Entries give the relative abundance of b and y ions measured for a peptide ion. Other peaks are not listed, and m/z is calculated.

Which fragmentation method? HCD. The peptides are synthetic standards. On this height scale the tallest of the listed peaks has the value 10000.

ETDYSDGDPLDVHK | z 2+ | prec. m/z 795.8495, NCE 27
147.113	668 [y(1)]
231.098	643 [b(2)]
284.172	2764 [y(2)]
346.124	2421 [b(3)]
383.240	1771 [y(3)]
498.267	1145 [y(4)]
509.188	482 [b(4)]
541.759	583 [y(10)^2+]
596.220	249 [b(5)]
611.351	188 [y(5)]
623.291	943 [y(11)^2+]
680.804	720 [y(12)^2+]
708.404	10000 [y(6)]
711.247	326 [b(6)]
731.328	532 [y(13)^2+]
823.431	708 [y(7)]
880.452	3354 [y(8)]
883.295	1014 [b(8)]
995.479	4131 [y(9)]
1082.511	7173 [y(10)]
1093.432	145 [b(10)]
1245.575	1738 [y(11)]
1307.527	132 [b(12)]
1360.602	1377 [y(12)]
1444.586	346 [b(13)]

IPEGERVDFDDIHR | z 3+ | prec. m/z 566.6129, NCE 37
175.119	3938 [y(1)]
211.144	538 [b(2)]
312.178	554 [y(2)]
397.208	266 [b(4)]
425.262	3567 [y(3)]
540.289	1803 [y(4)]
586.794	495 [y(9)^2+]
651.315	334 [y(10)^2+]
655.316	317 [y(5)]
679.826	7749 [y(11)^2+]
744.347	10000 [y(12)^2+]
792.874	7334 [y(13)^2+]
802.384	1537 [y(6)]
917.411	894 [y(7)]
1016.480	649 [y(8)]
1273.570	298 [b(11)]

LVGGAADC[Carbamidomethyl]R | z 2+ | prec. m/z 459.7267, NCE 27
175.119	74 [y(1)]
213.160	2019 [b(2)]
261.110	17 [y(4)^2+]
270.181	176 [b(3)]
296.629	79 [y(5)^2+]
325.140	50 [y(6)^2+]
327.203	37 [b(4)]
335.150	960 [y(2)]
353.650	69 [y(7)^2+]
398.240	42 [b(5)]
403.185	330 [y(8)^2+]
450.177	245 [y(3)]
469.277	16 [b(6)]
521.214	596 [y(4)]
592.251	324 [y(5)]
649.272	598 [y(6)]
706.294	10000 [y(7)]
805.362	695 [y(8)]

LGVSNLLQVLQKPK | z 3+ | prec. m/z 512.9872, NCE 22
147.113	75 [y(1)]
171.113	1283 [b(2)]
244.166	111 [y(2)]
270.181	369 [b(3)]
307.205	113 [y(5)^2+]
356.739	106 [y(6)^2+]
357.213	78 [b(4)]
372.261	62 [y(3)]
420.769	157 [y(7)^2+]
471.256	102 [b(5)]
477.311	275 [y(8)^2+]
500.319	197 [y(4)]
533.853	131 [y(9)^2+]
584.340	445 [b(6)]
590.874	430 [y(10)^2+]
613.403	313 [y(5)]
634.390	4055 [y(11)^2+]
683.924	4519 [y(12)^2+]
697.424	115 [b(7)]
712.435	10000 [y(13)^2+]
825.483	207 [b(8)]
840.530	225 [y(7)]
924.551	82 [b(9)]
953.614	65 [y(8)]

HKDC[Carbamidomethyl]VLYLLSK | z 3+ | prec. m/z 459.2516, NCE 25
147.113	961 [y(1)]
191.098	53 [b(3)^2+]
230.660	159 [y(4)^2+]
234.145	2812 [y(2)]
266.161	231 [b(2)]
271.113	348 [b(4)^2+]
312.192	820 [y(5)^2+]
320.647	3643 [b(5)^2+]
347.229	2435 [y(3)]
368.734	731 [y(6)^2+]
377.189	2496 [b(6)^2+]
381.188	303 [b(3)]
418.268	79 [y(7)^2+]
458.721	1429 [b(7)^2+]
460.313	4004 [y(4)]
498.283	54 [y(8)^2+]
515.263	1348 [b(8)^2+]
541.219	763 [b(4)]
571.805	320 [b(9)^2+]
615.321	263 [b(10)^2+]
619.844	443 [y(10)^2+]
623.376	10000 [y(5)]
640.287	2271 [b(5)]
736.460	5376 [y(6)]
753.371	965 [b(6)]
835.529	239 [y(7)]
916.435	475 [b(7)]
995.559	52 [y(8)]
1029.519	405 [b(8)]

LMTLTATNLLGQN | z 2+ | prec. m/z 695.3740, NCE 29
133.061	10000 [y(1)]
245.132	3723 [b(2)]
261.119	5640 [y(2)]
318.141	4993 [y(3)]
846.439	4014 [b(8)]
959.523	6646 [b(9)]

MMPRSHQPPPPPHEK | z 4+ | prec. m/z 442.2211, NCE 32
147.113	656 [y(1)]
263.088	1090 [b(2)]
276.155	1259 [y(2)]
290.135	1104 [b(7)^3+]
300.164	388 [y(8)^3+]
304.164	1777 [y(5)^2+]
322.486	979 [b(8)^3+]
352.690	2490 [y(6)^2+]
370.670	714 [b(6)^2+]
401.216	3174 [y(7)^2+]
413.214	2507 [y(3)]
434.699	10000 [b(7)^2+]
449.743	1752 [y(8)^2+]
483.226	4304 [b(8)^2+]
501.932	300 [y(13)^3+]
510.267	5532 [y(4)]
531.752	1804 [b(9)^2+]
580.279	286 [b(10)^2+]
582.301	138 [y(10)^2+]
603.274	163 [b(5)]
607.320	7451 [y(5)]
704.373	4641 [y(6)]
740.333	2615 [b(6)]
752.394	203 [y(13)^2+]
801.425	2343 [y(7)]
868.392	988 [b(7)]
898.478	751 [y(8)]

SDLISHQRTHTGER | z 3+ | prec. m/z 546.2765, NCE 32
175.119	510 [y(1)]
203.066	999 [b(2)]
300.148	46 [y(5)^2+]
316.150	1907 [b(3)]
361.183	106 [y(3)]
428.723	295 [y(7)^2+]
429.234	229 [b(4)]
462.231	300 [y(4)]
469.246	68 [b(8)^2+]
492.752	1023 [y(8)^2+]
516.266	63 [b(5)]
519.770	28 [b(9)^2+]
561.282	1923 [y(9)^2+]
588.299	83 [b(10)^2+]
599.290	160 [y(5)]
604.798	10000 [y(10)^2+]
638.823	36 [b(11)^2+]
653.325	319 [b(6)]
661.340	4934 [y(11)^2+]
700.337	216 [y(6)]
717.882	2168 [y(12)^2+]
731.855	101 [b(13)^2+]
775.395	559 [y(13)^2+]
781.384	73 [b(7)]

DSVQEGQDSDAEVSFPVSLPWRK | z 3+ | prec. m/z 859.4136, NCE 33
147.113	806 [y(1)]
203.066	1761 [b(2)]
302.135	748 [b(3)]
430.193	1170 [b(4)]
491.795	2257 [y(8)^2+]
559.236	870 [b(5)]
586.346	4866 [y(4)]
699.430	798 [y(5)]
786.462	2294 [y(6)]
859.449	10000 [y(15)^2+]
885.531	705 [y(7)]
916.963	715 [y(16)^2+]
982.583	8618 [y(8)]
1009.503	1862 [y(18)^2+]
1074.024	1142 [y(19)^2+]
1216.684	2805 [y(10)]
1315.752	1156 [y(11)]
1444.795	618 [y(12)]

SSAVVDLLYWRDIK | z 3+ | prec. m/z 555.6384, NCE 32
147.113	2698 [y(1)]
175.071	4265 [b(2)]
246.108	2749 [b(3)]
260.197	7441 [y(2)]
345.177	1124 [b(4)]
359.206	62 [y(5)^2+]
375.224	408 [y(3)]
440.737	526 [y(6)^2+]
444.245	64 [b(5)]
497.279	657 [y(7)^2+]
531.325	1158 [y(4)]
553.821	2849 [y(8)^2+]
611.335	3716 [y(9)^2+]
660.869	10000 [y(10)^2+]
710.403	5669 [y(11)^2+]
717.404	3987 [y(5)]
745.922	6602 [y(12)^2+]
789.438	1382 [y(13)^2+]
880.468	7861 [y(6)]
993.552	4626 [y(7)]
1106.636	1431 [y(8)]
1221.663	3113 [y(9)]
1320.731	1189 [y(10)]

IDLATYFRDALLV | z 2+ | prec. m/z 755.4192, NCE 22
229.118	1600 [b(2)]
231.170	9419 [y(2)]
342.202	2281 [b(3)]
413.239	1702 [b(4)]
583.796	3792 [b(10)^2+]
640.338	7280 [b(11)^2+]
696.880	8770 [b(12)^2+]
833.488	2235 [y(7)]
996.551	2664 [y(8)]
1097.599	3274 [y(9)]
1166.584	3237 [b(10)]
1168.636	1411 [y(10)]
1279.668	10000 [b(11)]

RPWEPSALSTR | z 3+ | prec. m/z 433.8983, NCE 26
175.119	1210 [y(1)]
238.645	542 [y(4)^2+]
254.161	2383 [b(2)]
276.167	670 [y(2)]
285.145	511 [b(4)^2+]
333.672	248 [b(5)^2+]
363.199	7891 [y(3)]
366.206	3528 [y(7)^2+]
377.188	460 [b(6)^2+]
412.706	121 [b(7)^2+]
440.240	2554 [b(3)]
469.248	224 [b(8)^2+]
476.283	5918 [y(4)]
547.320	5029 [y(5)]
569.283	10000 [b(4)]
634.352	3464 [y(6)]
666.336	72 [b(5)]
731.405	3198 [y(7)]
753.368	1506 [b(6)]
824.405	2856 [b(7)]

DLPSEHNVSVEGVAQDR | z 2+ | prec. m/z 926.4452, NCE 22
175.119	721 [y(1)]
229.118	46 [b(2)]
290.146	113 [y(2)]
326.171	55 [b(3)]
418.204	185 [y(3)]
489.242	723 [y(4)]
542.246	162 [b(5)]
588.310	62 [y(5)]
645.331	858 [y(6)]
655.826	901 [y(12)^2+]
679.305	584 [b(6)]
720.347	254 [y(13)^2+]
774.374	576 [y(7)]
793.348	512 [b(7)]
812.390	10000 [y(15)^2+]
868.932	6284 [y(16)^2+]
873.442	321 [y(8)]
892.416	1368 [b(8)]
960.474	1791 [y(9)]
979.448	178 [b(9)]
1059.543	525 [y(10)]
1078.516	308 [b(10)]
1173.586	770 [y(11)]
1207.559	461 [b(11)]
1310.645	641 [y(12)]
1363.649	382 [b(13)]
1434.686	102 [b(14)]
1439.687	50 [y(13)]
1526.719	163 [y(14)]
1562.745	99 [b(15)]
1623.772	115 [y(15)]
1677.771	240 [b(16)]

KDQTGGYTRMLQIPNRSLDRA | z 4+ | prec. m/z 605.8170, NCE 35
181.095	139 [y(3)^2+]
237.121	90 [b(4)^2+]
244.129	919 [b(2)]
246.156	2094 [y(2)]
310.170	38 [y(8)^3+]
359.204	117 [y(6)^2+]
361.183	123 [y(3)]
372.188	232 [b(3)]
464.752	533 [y(8)^2+]
473.235	74 [b(4)]
474.267	108 [y(4)]
504.249	124 [b(9)^2+]
521.294	255 [y(9)^2+]
523.960	61 [y(13)^3+]
557.642	128 [y(14)^3+]
561.299	428 [y(5)]
569.769	150 [b(10)^2+]
585.323	485 [y(10)^2+]
587.278	133 [b(6)]
611.997	187 [y(15)^3+]
620.656	131 [b(16)^3+]
631.004	396 [y(16)^3+]
641.865	411 [y(11)^2+]
650.011	2551 [y(17)^3+]
683.693	3103 [y(18)^3+]
687.362	171 [b(18)^3+]
690.340	572 [b(12)^2+]
707.385	775 [y(12)^2+]
725.704	308 [b(19)^3+]
726.380	6479 [y(19)^3+]
746.882	142 [b(13)^2+]
764.722	10000 [y(20)^3+]
852.430	140 [b(15)^2+]
930.481	97 [b(16)^2+]
1025.036	245 [y(18)^2+]